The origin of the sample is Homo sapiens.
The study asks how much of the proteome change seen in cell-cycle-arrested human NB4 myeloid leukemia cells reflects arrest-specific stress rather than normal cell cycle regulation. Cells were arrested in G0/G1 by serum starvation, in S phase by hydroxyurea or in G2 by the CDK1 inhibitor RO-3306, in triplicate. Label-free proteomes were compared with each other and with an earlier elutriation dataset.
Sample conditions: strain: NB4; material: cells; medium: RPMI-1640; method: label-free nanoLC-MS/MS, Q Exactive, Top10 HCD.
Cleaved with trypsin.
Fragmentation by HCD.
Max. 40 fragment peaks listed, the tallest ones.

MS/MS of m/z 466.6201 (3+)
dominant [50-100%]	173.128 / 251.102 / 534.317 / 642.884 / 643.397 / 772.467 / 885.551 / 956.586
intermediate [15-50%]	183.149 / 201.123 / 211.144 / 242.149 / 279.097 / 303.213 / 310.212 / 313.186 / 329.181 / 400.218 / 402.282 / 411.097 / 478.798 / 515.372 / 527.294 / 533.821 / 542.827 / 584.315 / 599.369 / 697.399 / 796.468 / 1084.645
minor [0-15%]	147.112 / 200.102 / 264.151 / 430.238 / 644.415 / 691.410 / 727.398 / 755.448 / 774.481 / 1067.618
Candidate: ISLQAIQQ(deam)LVRK - fairly high
Calculated mass: 1396.8402 Da
Precursor error: -1.2 ppm
Taxon: Homo sapiens
Measured neutral mass: 1396.838 Da
Order not shown by the fragments: Q8-L9
Marked peaks: 956.586 y8, 772.467 y6, 173.128 a2, 534.317 y9-NH3++, 642.884 y11++, 885.551 y7, 542.827 y9++, 201.123 b2, 599.369 y10++, 1084.645 y9, 400.218 internal SLQA, 478.798 y8++, 313.186 internal LQA, 242.149 internal LQ, 329.181 internal SLQ, 303.213 y2, 402.282 y3, 147.112 y1, 1067.618 y9-NH3, 644.415 y5, 200.102 internal QA, 755.448 y6-NH3